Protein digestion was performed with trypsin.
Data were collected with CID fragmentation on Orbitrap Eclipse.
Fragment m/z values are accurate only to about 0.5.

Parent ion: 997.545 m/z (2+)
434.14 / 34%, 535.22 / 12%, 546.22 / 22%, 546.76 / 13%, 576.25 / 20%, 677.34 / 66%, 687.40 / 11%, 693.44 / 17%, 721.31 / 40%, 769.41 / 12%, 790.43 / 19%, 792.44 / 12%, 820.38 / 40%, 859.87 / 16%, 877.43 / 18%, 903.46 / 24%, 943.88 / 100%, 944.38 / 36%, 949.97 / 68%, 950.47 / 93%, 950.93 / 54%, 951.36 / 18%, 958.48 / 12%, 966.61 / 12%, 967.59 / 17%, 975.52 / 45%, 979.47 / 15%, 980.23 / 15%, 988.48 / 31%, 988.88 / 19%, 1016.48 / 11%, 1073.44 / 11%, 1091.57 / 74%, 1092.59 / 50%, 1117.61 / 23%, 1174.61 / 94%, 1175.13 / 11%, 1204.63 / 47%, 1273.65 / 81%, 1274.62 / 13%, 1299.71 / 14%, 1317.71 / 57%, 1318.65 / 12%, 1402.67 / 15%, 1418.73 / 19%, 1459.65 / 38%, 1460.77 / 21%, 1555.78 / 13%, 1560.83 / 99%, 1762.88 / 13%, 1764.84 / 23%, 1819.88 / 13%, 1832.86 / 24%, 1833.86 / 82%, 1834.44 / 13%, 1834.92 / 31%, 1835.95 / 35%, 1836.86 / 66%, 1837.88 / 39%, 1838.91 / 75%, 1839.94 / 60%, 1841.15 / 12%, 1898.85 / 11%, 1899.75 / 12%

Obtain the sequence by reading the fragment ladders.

The precursor at m/z 997.545, charge 2+, has a neutral mass of 1993.075 Da.

y series, read from the C-terminus, beginning at water plus a proton (19.018):
y? 576.25: +557.23 = a gap of unknown composition
y? 677.34: +101.09 = T
y? 790.43: +113.09 = L/I
y? 903.46: +113.03 = L/I
y? 1016.48: +113.02 = L/I
y? 1117.61: +101.13 = T
y? 1174.61: +57.00 = G
y? 1273.65: +99.04 = V
y? 1402.67: +129.02 = E
y? 1459.65: +56.98 = G
y? 1560.83: +101.18 = T
Last y -> MH+ (whole peptide): 433.25 = E with the terminal +304.21

b series, read from the N-terminus, beginning at a proton (1.007):
b1 434.14: +433.13 = E with the terminal +304.21
b2 535.22: +101.08 = T
b? 721.31: +186.09 = possibly W, or A + D, or E + G, or S + V (order not shown)
b? 820.38: +99.07 = V
b? 877.43: +57.05 = G
b? 1091.57: +214.14 = possibly D + V, or L/I + T (order not shown)
b? 1204.63: +113.06 = L/I
b? 1317.71: +113.08 = L/I
b? 1418.73: +101.02 = T
b? 1555.78: +137.05 = H
b? 1819.88: +264.10 = possibly T + Y (order not shown)
Step from the final b ion to the whole peptide (MH+ - H2O): 156.19 = R

That gives (tmtpro)-ETGEVGTLLLTH[gap 264.10]R; these steps do not settle the rest. L stands for leucine or isoleucine, which have the same mass.

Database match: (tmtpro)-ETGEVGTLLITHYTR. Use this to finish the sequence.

264.10 = YT (calculated 264.111)
The whole peptide comes to 1993.080 Da, against 1993.075 measured.

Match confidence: high, 99%
Assigned peaks: 434.14 (b1); 535.22 (b2); 576.25 (y4); 677.34 (y5); 721.31 (b4); 790.43 (y6); 792.44 (a5); 820.38 (b5); 877.43 (b6); 903.46 (y7); 988.48 (precursor-H2O++); 1016.48 (y8); 1073.44 (b8-H2O); 1091.57 (b8); 1092.59 (b8 iso1); 1117.61 (y9); 1174.61 (y10); 1204.63 (b9); 1273.65 (y11); 1274.62 (y11 iso1); 1299.71 (b10-H2O); 1317.71 (b10); 1318.65 (b10 iso1); 1402.67 (y12); 1418.73 (b11); 1459.65 (y13); 1460.77 (y13 iso1); 1555.78 (b12); 1560.83 (y14); 1819.88 (b14)